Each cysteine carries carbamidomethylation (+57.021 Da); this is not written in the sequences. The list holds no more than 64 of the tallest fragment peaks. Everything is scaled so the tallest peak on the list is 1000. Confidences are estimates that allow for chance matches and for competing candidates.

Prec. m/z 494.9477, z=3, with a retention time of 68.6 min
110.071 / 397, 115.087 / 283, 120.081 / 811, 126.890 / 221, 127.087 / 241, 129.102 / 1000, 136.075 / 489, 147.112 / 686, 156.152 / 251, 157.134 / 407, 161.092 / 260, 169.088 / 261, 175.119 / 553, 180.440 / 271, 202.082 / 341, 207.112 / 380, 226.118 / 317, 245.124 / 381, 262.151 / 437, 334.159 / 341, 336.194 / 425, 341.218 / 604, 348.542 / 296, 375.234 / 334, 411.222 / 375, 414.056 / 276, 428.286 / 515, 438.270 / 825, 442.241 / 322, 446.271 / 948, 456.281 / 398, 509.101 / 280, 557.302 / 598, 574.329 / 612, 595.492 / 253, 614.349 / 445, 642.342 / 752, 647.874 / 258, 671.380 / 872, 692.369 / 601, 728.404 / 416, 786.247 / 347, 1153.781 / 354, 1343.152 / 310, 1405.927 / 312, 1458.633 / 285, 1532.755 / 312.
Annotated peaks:
y1 175.12
y2-NH3 245.12
y2 262.15
y6++ 336.19
y3 375.23
a4 428.29
b4-H2O 438.27
y4 446.27
b4 456.28
y5-NH3 557.30
y5 574.33
a6 614.35
b6 642.34
y6 671.38
y7 728.40
Plausible peptides:
#1 KIDVGEIGPQALSR: firm, 99%
Formula: C64H111N19O21
Theoretical neutral mass: 1481.8202 Da
Precursor error: +0.7 ppm
Observed mass: 1481.821 Da

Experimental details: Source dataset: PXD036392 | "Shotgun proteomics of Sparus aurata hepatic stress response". Sample source (organism): Sparus aurata. Conditions of this sample: material: liver; trial: overcrowding; time: 54 days. For digestion, trypsin was used. Data acquired on Q Exactive.